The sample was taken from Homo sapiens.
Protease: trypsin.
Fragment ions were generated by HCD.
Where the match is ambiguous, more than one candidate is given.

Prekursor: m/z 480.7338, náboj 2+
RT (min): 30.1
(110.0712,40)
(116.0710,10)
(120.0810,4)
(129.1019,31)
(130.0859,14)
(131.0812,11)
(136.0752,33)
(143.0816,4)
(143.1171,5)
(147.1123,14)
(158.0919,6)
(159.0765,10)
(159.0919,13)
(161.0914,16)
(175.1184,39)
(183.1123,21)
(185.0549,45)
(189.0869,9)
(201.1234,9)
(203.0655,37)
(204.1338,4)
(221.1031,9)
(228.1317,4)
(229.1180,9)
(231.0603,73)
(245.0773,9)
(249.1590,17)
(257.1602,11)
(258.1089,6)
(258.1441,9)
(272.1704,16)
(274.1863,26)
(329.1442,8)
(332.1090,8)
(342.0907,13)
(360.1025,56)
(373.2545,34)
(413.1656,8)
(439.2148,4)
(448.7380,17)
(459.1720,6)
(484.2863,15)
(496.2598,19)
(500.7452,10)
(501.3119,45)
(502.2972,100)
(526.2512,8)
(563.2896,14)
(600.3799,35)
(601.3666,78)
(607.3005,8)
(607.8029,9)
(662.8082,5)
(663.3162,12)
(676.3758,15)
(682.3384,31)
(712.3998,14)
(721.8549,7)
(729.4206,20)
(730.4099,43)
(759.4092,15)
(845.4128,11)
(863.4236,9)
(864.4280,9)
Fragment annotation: 175.1184 is y_1+ | 274.1863 is y_2+ | 373.2545 is y_3+ | 502.2972 is y_4+ | 601.3666 is y_5+ | 730.4099 is y_6+ | 231.0603 is b_2+ | 360.1025 is b_3+ | 459.1720 is b_4+ | 158.0919 is y_1-NH3+ | 257.1602 is y_2-NH3+ | 484.2863 is y_4-H2O+ | 712.3998 is y_6-H2O+ | 342.0907 is b_3-H2O+ | 203.0655 is a_2+ | 332.1090 is a_3+ | 201.1234 is EV-CO internal | 229.1180 is EV internal | 245.0773 is DE internal
Potential peptides:
1) DDEVQ[Deamidated]VVR (confidence 0.99)
Modifications: deamidation on Q5
Elemental formula: C39H65N11O17
Calculated monoisotopic mass: 959.4560 Da
Matched intensity: 47%
Backbone bonds with an ion: 6 of 7
Measured neutral mass: 959.453 Da